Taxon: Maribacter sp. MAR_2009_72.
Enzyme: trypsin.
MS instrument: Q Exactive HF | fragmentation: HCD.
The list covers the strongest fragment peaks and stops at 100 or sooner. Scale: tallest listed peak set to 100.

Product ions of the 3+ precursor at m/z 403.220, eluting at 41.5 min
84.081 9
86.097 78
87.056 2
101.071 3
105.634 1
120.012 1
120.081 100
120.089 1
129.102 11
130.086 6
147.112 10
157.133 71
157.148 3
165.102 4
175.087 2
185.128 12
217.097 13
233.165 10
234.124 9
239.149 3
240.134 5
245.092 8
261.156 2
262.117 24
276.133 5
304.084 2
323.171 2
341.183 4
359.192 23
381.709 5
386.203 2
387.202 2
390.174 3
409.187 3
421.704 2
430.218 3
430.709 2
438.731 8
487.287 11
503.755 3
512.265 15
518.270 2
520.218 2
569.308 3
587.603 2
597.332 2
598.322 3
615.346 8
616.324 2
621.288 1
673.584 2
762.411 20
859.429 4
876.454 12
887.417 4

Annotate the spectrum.
y1 +K	147.112
y3 +PD	359.192
y4 +K	487.287
y5 +Q	615.346
y6 +F	762.411
y6(2+)	381.709
y7 +N	876.454
y7(2+)	438.731
y8(2+) +F	512.265
b2 +AL	185.128
y1-H2O	129.102
y1-NH3	130.086
y3-H2O	341.183
y5-H2O	597.332
y5-NH3	598.322
y7-NH3	859.429
y7-NH3(2+)	430.218
y8-NH3(2+)	503.755
a2	157.133
internal FN-CO	234.124
internal FN	262.117
internal FQ	276.133
internal NFQ	390.174
internal FNF	409.187
internal NFQK	518.270
K-NH3 immonium	84.081
L/I immonium	86.097
N immonium	87.056
Q immonium	101.071
F immonium	120.081

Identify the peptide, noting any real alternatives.
ALFNFQKPDK
Est. probability: 99%

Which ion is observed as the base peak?
m/z 120.081 corresponds to F immonium, i.e. the immonium ion of phenylalanine.

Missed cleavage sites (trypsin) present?
Zero.

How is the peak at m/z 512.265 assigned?
m/z 512.265 is due to y8(2+), that is, the last 8 residues (FNFQKPDK), charge 2+.

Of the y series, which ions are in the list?
y1, y3, y4, y5, y6, y7 and y8.